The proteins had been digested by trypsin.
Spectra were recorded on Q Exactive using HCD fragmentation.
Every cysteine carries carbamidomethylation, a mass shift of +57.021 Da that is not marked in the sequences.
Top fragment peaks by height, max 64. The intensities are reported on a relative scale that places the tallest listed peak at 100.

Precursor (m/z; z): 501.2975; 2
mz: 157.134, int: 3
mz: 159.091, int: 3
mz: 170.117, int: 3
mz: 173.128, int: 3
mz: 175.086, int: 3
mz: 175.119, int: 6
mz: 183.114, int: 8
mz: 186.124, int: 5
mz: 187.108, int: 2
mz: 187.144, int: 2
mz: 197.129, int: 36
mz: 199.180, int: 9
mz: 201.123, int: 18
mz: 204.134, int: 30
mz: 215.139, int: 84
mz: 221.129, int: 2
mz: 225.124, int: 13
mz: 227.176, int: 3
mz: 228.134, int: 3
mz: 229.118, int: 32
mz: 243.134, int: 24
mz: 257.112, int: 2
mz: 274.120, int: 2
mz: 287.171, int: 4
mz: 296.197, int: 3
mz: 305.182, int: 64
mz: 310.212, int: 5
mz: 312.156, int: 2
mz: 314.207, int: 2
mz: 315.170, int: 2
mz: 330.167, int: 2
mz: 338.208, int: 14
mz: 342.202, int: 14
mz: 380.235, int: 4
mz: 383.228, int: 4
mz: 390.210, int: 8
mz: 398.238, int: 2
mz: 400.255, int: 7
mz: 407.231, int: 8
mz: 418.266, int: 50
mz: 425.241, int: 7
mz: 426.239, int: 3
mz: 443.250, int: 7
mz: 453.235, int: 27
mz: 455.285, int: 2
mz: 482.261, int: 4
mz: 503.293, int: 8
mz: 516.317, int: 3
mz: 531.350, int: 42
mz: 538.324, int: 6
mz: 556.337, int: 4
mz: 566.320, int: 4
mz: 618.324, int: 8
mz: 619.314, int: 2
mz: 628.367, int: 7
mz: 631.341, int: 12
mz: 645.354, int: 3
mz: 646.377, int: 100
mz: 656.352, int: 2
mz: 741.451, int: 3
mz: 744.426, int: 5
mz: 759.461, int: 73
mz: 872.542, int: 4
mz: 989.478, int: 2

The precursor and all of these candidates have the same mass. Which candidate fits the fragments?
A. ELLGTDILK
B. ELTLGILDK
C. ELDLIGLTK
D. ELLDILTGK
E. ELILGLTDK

The answer is D. Ion matches (b and y): 5 for A, 4 for B, 6 for C, 9 for D and 5 for E.

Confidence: very strong
Interpreted peaks: y2 (204.134), y3 (305.182), y4 (418.266), y5 (531.350), y6 (646.377), y7 (759.461), y7++ (380.235), y8 (872.542), b2 (243.134), y2-H2O (186.124), y2-NH3 (187.108), y3-H2O (287.171), y4-H2O (400.255), y4-NH3++ (201.123), y6-H2O (628.367), y7-H2O (741.451), b2-H2O (225.124), b3-H2O (338.208), b4-H2O (453.235), b5-H2O (566.320), a2 (215.139), int. LL-CO (199.180), int. LL (227.176), int. LD (229.118), int. LLD (342.202), int. DILT (443.250), int. LLDI (455.285)
Probable co-eluting peptide: LSLSIEELDISQR (3+, m/z 501.61): y1 (175.119), b3 (314.207), y3 (390.210), y4 (503.293), y5 (618.324)